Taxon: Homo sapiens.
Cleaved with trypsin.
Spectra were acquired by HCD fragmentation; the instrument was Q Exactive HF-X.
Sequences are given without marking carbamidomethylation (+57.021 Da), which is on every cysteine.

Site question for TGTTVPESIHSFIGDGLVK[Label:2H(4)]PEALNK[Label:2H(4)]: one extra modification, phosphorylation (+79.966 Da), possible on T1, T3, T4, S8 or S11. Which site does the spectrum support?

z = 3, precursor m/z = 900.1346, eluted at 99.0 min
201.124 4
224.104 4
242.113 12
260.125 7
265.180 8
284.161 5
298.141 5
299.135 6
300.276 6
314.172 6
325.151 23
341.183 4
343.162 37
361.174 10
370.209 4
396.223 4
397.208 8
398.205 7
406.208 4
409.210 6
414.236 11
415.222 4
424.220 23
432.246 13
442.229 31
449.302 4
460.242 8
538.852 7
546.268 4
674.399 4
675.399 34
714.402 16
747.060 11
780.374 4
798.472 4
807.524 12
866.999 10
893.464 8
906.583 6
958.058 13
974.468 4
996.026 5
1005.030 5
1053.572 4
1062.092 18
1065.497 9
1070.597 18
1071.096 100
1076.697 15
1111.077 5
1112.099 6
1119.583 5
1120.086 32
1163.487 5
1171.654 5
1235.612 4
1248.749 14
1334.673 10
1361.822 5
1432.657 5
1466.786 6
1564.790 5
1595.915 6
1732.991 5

What is seen for y16++ at 866.999, y15 at 1595.915 and y16 at 1732.991 fits S8 and does not fit S11. Ion evidence (b4 at 361.174, b5 at 460.242 and y20++ at 1120.086) fits S8, not T4. Placement on S8 fits b4 at 361.174, b5 at 460.242 and y20++ at 1120.086; placement on T3 does not. It is on S8, making the peptide TGTTVPES[Phospho]IHSFIGDGLVK[Label:2H(4)]PEALNK[Label:2H(4)].

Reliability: 0.99
Interpreted peaks:
* 265.180 = y2
* 449.302 = y4
* 675.399 = y6
* 807.524 = y7
* 906.583 = y8
* 1076.697 = y10
* 538.852 = y10++
* 1248.749 = y12
* 1361.822 = y13
* 1595.915 = y15
* 798.472 = y15++
* 1732.991 = y16
* 866.999 = y16++
* 1120.086 = y20++
* 260.125 = b3
* 361.174 = b4
* 460.242 = b5
* 958.058 = y18-H3PO4++
* 1071.096 = y20-H3PO4++
* 1111.077 = y20-H2O++
* 242.113 = b3-H2O
* 343.162 = b4-H2O
* 442.229 = b5-H2O
* 1432.657 = b13-H2O
* 1112.099 = b22-H3PO4++
* 432.246 = a5
* 201.124 = int. TV
* 298.141 = int. PEA
* 314.172 = int. EAL